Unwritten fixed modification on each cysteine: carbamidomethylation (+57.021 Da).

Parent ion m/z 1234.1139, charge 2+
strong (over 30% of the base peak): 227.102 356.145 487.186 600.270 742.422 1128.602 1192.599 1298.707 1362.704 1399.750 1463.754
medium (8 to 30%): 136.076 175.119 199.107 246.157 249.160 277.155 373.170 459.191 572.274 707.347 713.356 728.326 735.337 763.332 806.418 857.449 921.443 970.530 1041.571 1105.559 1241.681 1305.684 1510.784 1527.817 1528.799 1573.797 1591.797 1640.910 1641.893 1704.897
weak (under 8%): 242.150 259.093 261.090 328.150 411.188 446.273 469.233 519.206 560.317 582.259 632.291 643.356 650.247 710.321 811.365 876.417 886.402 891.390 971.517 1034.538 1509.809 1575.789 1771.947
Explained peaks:
- 356.145: int. PEE
- 487.186: int. PEEM
- 1298.707: y13-CH4SO
- 1399.750: y14-CH4SO
- 1128.602: y11-CH4SO
- 1192.599: y11
- 600.270: int. PEEMI
- 1362.704: y13
- 1463.754: y14
- 742.422: y7-CH4SO
- 1527.817: y15-CH4SO
- 921.443: y8
- 763.332: b6
- 806.418: y7
- 857.449: y8-CH4SO
- 728.326: int. PEEMIQ
- 249.160: a2
- 175.119: y1
- 136.076: Imm-Y
- 1041.571: y10-CH4SO
- 1105.559: y10
- 1573.797: y15-H2O
- 1591.797: y15
- 1305.684: y12
- 1704.897: y16
- 735.337: a6
- 970.530: y9-CH4SO
- 277.155: b2
- 246.157: y2
- 707.347: y6
- 1241.681: y12-CH4SO
- 560.317: y5
- 643.356: y6-CH4SO
- 519.206: int. YPEE
- 1034.538: y9
- 1771.947: y17-CH4SO
- 446.273: y4
- 876.417: b7
- 632.291: b5
ID: IYPEEMIQTGISAIDVM(ox)NSIAR
Estimated confidence: 0.99
Share of listed intensity explained: 78%
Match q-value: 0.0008

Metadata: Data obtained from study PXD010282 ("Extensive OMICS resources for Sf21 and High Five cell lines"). Organisms in this study: Spodoptera frugiperda and Trichoplusia ni. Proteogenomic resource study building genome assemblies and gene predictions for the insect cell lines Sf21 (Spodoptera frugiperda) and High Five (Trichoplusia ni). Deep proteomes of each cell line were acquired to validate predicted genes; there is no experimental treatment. Sample details: strain: Sf21; material: cells; extract: tryptic peptides, high pH reversed-phase prefractionated; method: MaxQuant Andromeda peak list, HCD FTMS. The peptides result from digestion with trypsin. Peaks come from MaxQuant's processed lists, in which most multiply charged fragments are given as 1+.